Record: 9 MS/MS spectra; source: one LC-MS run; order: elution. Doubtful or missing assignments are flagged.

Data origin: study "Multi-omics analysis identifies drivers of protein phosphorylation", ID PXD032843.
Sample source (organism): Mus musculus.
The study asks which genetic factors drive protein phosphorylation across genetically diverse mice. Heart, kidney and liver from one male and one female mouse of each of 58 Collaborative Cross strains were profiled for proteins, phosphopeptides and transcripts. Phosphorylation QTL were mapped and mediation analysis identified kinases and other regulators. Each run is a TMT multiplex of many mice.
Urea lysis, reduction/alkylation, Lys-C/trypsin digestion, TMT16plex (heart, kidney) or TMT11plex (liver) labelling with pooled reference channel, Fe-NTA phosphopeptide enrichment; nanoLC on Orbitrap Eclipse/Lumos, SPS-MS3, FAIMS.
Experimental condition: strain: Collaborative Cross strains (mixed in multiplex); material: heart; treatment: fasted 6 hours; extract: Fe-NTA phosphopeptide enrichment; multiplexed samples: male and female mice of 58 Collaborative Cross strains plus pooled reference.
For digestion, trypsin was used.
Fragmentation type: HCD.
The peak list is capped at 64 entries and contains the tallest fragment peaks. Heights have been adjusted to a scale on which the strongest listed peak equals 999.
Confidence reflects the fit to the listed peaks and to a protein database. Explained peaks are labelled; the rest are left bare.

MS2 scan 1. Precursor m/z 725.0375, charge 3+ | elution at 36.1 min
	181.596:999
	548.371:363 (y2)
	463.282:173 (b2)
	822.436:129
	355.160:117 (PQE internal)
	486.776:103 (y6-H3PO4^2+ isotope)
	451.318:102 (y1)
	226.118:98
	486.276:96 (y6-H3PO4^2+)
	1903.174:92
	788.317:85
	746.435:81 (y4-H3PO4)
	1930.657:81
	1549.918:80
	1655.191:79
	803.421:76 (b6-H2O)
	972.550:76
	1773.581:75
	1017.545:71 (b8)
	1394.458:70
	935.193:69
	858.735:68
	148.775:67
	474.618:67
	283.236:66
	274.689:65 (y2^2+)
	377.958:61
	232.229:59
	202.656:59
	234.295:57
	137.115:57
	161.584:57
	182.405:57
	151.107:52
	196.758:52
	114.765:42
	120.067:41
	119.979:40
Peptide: [TMTpro]-GTPSSSPVSPQES[Phospho]PK[TMTpro] (0.85)
Residues whose order the peaks leave open: G1-T2, P3-V8, S9-S13

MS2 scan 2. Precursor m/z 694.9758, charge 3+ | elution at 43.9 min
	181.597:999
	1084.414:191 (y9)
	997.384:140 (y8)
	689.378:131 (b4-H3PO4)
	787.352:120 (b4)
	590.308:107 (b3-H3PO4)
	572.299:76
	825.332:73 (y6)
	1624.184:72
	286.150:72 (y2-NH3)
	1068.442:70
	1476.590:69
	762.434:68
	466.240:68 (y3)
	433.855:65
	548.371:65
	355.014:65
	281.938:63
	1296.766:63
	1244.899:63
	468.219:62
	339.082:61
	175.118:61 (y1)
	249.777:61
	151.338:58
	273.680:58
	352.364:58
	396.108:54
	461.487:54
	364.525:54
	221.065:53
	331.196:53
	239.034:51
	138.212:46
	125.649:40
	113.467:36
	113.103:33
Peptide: [TMTpro]-SS[Phospho]EVVLSGDDEDYQR (0.55) / [TMTpro]-S[Phospho]SEVVLSGDDEDYQR (0.45)
These differ only in where the modification sits.

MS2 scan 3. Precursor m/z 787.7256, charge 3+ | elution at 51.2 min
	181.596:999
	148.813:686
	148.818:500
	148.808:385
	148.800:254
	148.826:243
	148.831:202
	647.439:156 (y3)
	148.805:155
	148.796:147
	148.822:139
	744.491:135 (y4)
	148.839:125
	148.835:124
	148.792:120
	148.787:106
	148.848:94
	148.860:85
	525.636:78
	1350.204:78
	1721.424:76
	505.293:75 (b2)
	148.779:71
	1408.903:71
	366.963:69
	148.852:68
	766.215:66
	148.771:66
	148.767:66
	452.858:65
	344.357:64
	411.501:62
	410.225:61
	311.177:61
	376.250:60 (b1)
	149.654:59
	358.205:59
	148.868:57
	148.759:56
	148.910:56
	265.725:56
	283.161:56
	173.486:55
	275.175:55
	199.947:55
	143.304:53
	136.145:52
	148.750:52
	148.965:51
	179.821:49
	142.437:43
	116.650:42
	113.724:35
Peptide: [TMTpro]-AELGM[Oxidation]NDS[Phospho]PSQSPPVK[TMTpro] (0.45) / [TMTpro]-AELGM[Oxidation]NDSPSQS[Phospho]PPVK[TMTpro] (0.40) / [TMTpro]-AELGM[Oxidation]NDSPS[Phospho]QSPPVK[TMTpro] (0.05)
These differ only in where the modification sits.

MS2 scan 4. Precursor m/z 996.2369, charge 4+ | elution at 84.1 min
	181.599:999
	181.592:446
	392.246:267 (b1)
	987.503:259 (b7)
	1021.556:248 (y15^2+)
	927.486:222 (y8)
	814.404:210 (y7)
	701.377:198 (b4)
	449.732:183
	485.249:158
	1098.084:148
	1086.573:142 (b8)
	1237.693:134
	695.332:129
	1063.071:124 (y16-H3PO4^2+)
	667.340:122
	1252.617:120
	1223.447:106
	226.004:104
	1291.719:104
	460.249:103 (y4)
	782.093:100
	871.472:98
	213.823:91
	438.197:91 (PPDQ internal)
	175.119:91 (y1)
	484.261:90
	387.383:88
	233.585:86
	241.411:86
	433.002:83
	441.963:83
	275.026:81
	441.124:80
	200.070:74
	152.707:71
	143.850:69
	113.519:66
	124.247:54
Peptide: [TMTpro]-SPPDQSAVPNT[Phospho]PPST[Phospho]PVK[TMTpro]LEEDLPQEPTSR (0.60) / [TMTpro]-SPPDQSAVPNTPPS[Phospho]T[Phospho]PVK[TMTpro]LEEDLPQEPTSR (0.20) / [TMTpro]-SPPDQSAVPNT[Phospho]PPS[Phospho]TPVK[TMTpro]LEEDLPQEPTSR (0.05)
These differ only in where the modification sits.

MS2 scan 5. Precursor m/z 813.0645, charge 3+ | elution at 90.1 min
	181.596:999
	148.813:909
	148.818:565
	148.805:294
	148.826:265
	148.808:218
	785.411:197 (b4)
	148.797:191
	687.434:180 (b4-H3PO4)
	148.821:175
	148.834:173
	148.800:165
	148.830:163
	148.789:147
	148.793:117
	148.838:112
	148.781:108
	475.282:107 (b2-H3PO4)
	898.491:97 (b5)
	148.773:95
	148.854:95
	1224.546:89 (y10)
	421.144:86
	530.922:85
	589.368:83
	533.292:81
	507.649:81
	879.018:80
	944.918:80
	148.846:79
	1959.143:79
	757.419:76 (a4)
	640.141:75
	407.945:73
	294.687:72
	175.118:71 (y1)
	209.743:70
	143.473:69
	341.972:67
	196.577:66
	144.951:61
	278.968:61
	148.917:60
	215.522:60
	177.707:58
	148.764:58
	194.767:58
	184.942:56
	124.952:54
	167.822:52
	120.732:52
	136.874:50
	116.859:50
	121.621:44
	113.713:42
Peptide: [TMTpro]-TS[Phospho]LVIVESTDDQSQVFER (0.60) / [TMTpro]-T[Phospho]SLVIVESTDDQSQVFER (0.30)
These differ only in where the modification sits.

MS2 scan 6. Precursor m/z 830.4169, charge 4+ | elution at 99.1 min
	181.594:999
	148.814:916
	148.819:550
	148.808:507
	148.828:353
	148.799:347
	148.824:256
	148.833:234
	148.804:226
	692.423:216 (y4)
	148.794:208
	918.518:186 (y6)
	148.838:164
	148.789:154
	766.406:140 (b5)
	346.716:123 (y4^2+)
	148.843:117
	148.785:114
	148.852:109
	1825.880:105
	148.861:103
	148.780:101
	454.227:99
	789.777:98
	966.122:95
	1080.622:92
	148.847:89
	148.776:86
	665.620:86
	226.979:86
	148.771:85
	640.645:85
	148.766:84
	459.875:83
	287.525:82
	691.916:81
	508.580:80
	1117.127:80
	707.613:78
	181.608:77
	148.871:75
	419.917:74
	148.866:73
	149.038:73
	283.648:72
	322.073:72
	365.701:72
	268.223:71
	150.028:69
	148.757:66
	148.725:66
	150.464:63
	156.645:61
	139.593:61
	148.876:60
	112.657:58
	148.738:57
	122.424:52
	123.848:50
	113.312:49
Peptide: [TMTpro]-AVGSM[Oxidation]PT[Phospho]AGSAGSVPENLNLFPEPGSK[TMTpro] (0.25) / [TMTpro]-AVGSM[Oxidation]PTAGS[Phospho]AGSVPENLNLFPEPGSK[TMTpro] (0.20) / [TMTpro]-AVGSM[Oxidation]PTAGSAGS[Phospho]VPENLNLFPEPGSK[TMTpro] (0.10)
These differ only in where the modification sits.

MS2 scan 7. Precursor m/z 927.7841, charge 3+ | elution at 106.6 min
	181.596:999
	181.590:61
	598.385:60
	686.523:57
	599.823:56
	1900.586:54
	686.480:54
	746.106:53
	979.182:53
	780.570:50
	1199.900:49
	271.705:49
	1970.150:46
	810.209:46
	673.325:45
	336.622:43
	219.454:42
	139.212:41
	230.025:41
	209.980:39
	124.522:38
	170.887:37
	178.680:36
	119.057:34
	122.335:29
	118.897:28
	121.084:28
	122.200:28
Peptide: unassigned

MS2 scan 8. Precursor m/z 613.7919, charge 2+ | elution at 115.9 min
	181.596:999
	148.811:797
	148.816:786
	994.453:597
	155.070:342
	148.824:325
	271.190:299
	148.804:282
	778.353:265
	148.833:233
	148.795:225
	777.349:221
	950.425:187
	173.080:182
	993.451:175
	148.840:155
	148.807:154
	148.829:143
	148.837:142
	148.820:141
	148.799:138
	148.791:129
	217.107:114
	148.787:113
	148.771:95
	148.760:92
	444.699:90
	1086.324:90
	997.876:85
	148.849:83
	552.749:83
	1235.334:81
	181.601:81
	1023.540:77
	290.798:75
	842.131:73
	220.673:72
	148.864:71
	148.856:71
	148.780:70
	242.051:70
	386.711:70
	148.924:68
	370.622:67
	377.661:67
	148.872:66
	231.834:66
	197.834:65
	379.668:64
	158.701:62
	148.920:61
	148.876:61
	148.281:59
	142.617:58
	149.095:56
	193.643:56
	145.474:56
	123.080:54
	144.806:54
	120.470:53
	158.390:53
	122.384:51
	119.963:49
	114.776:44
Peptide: unassigned

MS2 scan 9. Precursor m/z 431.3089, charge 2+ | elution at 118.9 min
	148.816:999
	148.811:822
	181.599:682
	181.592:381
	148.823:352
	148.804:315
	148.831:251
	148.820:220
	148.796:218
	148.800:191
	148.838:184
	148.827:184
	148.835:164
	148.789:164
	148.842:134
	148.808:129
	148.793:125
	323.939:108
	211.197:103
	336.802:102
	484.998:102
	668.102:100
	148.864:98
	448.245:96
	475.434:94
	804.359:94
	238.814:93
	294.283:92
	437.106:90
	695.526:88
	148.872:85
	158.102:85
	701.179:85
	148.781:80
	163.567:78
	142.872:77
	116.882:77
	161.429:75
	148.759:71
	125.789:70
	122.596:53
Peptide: no reliable match